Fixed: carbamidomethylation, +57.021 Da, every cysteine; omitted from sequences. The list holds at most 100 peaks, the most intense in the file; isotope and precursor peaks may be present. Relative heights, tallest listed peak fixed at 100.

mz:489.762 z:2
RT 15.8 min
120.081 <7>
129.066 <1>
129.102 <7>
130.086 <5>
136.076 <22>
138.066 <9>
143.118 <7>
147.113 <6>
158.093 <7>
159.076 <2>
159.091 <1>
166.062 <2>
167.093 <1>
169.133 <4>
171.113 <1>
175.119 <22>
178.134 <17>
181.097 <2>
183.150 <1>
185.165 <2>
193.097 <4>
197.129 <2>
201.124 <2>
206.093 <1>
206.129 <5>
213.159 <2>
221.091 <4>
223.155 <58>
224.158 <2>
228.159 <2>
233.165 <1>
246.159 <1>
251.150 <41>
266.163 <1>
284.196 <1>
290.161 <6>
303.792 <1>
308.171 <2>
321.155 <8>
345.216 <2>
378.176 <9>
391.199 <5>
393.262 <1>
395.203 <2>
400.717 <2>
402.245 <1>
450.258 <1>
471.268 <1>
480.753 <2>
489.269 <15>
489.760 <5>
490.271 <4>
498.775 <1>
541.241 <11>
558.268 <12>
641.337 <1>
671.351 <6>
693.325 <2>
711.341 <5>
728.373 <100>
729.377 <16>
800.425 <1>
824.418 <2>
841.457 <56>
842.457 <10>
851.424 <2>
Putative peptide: HLGIYGYR (0.99)
Modifications: none
Chemical formula: C46H67N13O11
Theoretical neutral mass: 977.5083 Da
Explained intensity: 78%
Backbone bonds with an ion: 7 of 7
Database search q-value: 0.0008
From protein: 3-deoxy-manno-octulosonate cytidylyltransferase (kdsB, Q8XDG6)
Species: Escherichia coli
Neutral mass: 977.509 Da
Stretches of unproven order: none
Identified fragments: 728.373 = y6, 223.155 = a2, 841.457 = y7, 251.150 = b2, 136.076 = imm Y, 175.119 = y1, 729.377 = y6 isotope, 558.268 = y4, 541.241 = y4-NH3, 842.457 = y7 isotope, 378.176 = y3-NH3, 321.155 = y2-NH3, 158.093 = y1-NH3, 143.118 = int LG-CO, 290.161 = b3-H2O, 671.351 = y5, 489.760 = p 2+, 711.341 = y6-NH3, 391.199 = int GIYG, 193.097 = int YG-CO, 221.091 = int YG, 480.753 = p-H2O 2+, 395.203 = y3, 224.158 = a2 isotope, 308.171 = b3, 171.113 = int LG, 284.196 = int LGI, 641.337 = b6

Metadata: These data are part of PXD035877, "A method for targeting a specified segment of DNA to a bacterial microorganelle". In terms of species, the sample is from Escherichia coli. Protein digestion was performed with trypsin. The peptide ions were fragmented by HCD.